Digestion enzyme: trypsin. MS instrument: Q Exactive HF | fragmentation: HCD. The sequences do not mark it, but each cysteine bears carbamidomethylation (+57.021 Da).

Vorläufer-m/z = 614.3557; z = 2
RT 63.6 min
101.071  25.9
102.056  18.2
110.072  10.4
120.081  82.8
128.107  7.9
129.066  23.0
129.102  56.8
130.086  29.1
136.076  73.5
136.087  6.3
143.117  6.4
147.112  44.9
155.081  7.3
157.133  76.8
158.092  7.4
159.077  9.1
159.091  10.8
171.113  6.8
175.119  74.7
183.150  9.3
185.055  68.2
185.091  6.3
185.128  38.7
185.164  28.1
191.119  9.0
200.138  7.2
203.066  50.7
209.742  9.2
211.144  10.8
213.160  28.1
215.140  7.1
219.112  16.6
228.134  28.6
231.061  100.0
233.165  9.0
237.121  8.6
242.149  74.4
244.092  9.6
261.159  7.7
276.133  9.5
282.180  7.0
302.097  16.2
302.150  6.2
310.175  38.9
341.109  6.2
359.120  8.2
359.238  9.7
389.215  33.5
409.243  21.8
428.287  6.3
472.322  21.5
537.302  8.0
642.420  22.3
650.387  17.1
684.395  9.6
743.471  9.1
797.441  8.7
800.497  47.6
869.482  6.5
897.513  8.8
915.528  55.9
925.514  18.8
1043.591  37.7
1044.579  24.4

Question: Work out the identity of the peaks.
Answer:
157.133  a2
175.119  y1
242.149  b3
915.528  y9
800.497  y8
185.128  b2
1043.591  y11
642.420  y6
472.322  y4
359.238  y3
244.092  int(GAN[+0.9840])
743.471  y7
897.513  y9-H2O
158.092  y1-NH3
869.482  b10

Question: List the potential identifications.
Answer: ALGAN[+0.9840]GTGLIAIR
Match probability: 99%

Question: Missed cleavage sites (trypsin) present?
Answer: No missed cleavages.

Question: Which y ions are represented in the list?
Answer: y1, y3, y4, y6, y7, y8, y9 and y11.

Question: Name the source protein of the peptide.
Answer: Uncharacterized protein (PTTT1_LOCUS11724, A0A8J9T8K4), residues 4 to 16.

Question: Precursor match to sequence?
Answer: That is an error of -1.2 ppm, since the calculated m/z is 614.3564.